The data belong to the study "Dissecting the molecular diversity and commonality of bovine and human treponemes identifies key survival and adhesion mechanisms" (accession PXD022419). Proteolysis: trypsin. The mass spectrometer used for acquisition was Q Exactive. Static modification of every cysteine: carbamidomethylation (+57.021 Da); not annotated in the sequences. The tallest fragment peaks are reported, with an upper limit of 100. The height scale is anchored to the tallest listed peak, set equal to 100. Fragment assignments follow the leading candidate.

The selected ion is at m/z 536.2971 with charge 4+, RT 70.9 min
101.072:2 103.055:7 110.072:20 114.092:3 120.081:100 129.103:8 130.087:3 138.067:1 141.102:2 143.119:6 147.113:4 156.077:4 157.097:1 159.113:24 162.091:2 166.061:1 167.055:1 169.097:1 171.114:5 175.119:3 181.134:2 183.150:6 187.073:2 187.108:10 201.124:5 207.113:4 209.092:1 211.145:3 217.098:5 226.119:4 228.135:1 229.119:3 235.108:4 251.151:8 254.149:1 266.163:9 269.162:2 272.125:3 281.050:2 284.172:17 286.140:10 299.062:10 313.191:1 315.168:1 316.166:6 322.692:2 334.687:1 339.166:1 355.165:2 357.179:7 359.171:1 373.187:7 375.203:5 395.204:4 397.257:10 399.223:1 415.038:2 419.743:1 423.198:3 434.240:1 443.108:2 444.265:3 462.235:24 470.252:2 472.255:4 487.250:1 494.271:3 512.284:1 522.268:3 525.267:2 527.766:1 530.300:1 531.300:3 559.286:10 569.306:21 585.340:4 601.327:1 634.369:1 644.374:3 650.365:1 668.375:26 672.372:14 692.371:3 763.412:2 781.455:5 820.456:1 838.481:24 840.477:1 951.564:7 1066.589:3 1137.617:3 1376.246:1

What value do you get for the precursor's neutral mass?
In daltons, 2141.159, from (m/z − 1.00728) × 4.

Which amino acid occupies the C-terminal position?
K, lysine.

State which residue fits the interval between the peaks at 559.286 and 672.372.
Spacing 113.086 -> leucine or isoleucine (L/I), residue mass 113.084.

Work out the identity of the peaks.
{"y1 +K": 147.113, "y2 +H": 284.172, "y3 +L": 397.257, "y4 +D": 512.284, "y5 +G": 569.306, "y6 +V": 668.375, "y6^2": 334.687, "y7 +I": 781.455, "y8 +G": 838.481, "y8^2": 419.743, "y9 +L": 951.564, "y10 +D": 1066.589, "y11 +A": 1137.617, "b4": 462.235, "b5 +P": 559.286, "b6 +I": 672.372, "y1-H2O": 129.103, "y1-NH3": 130.087, "y2-H2O": 266.163, "y4-H2O": 494.271, "y6-H2O": 650.365, "b2-H2O": 226.119, "b3-H2O": 373.187, "a4": 434.240, "a6": 644.374, "int AP-CO": 141.102, "int VA-CO": 143.119, "int VG": 157.097, "int SV-CO": 159.113, "int AP": 169.097, "int VA": 171.114, "int PI-CO": 183.150, "int AD": 187.073, "int SV": 187.108, "int DL-CO": 201.124, "int FS-CO": 207.113, "int PI": 211.145, "int FS-H2O": 217.098, "int DL": 229.119, "int FS": 235.108, "int LH": 251.151, "int VGD": 272.125, "int VAD": 286.140, "int FAP": 316.166, "int ADLG": 357.179, "int VADL": 399.223, "int GDLH": 423.198, "imm H": 110.072, "imm F": 120.081}

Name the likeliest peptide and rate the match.
DKFAPIFSVADLGIVGDLHK (confidence 99%)

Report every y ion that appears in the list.
y1, y2, y3, y4, y5, y6, y7, y8, y9, y10 and y11.